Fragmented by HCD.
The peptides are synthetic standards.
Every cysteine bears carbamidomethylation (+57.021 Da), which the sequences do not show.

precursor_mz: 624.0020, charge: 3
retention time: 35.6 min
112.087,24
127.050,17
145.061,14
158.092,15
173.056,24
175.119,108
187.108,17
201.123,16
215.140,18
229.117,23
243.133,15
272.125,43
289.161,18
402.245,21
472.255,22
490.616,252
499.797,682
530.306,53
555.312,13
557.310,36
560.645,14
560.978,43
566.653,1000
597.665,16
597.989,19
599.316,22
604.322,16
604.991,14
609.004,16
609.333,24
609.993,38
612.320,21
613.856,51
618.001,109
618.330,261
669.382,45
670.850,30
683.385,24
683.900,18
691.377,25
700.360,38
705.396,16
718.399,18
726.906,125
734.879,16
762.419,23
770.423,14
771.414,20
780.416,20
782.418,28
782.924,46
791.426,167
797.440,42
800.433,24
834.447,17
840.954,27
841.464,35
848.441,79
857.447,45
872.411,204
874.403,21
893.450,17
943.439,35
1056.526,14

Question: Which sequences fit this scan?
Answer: GDVESRLDALQRQLNR
Probability: 99%

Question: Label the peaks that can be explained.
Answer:
  175.119 y1 +R
  289.161 y2 +N
  402.245 y3 +L
  530.306 y4 +Q
  499.797 y8^2+
  557.310 y9^2+ +D
  613.856 y10^2+ +L
  566.653 y14^3+
  604.991 y15^3+ +D
  173.056 b2 +GD
  272.125 b3 +V
  872.411 b8
  1056.526 b10 +AL
  670.850 b12^2+ +QR
  734.879 b13^2+ +Q
  791.426 b14^2+ +L
  848.441 b15^2+ +N
  158.092 y1-NH3
  669.382 y5-NH3
  797.440 y6-NH3
  683.385 y11-NH3^2+
  726.906 y12-NH3^2+
  840.954 y14-NH3^2+
  782.418 b14-H2O^2+
  145.061 a2
  618.001 precursor-H2O^3+
  618.330 precursor-NH3^3+
  201.123 int. VE-CO
  229.117 int. VE
  472.255 int. VESR
  112.087 imm(R-NH3)
  782.924 b14-H2O^2+ 13C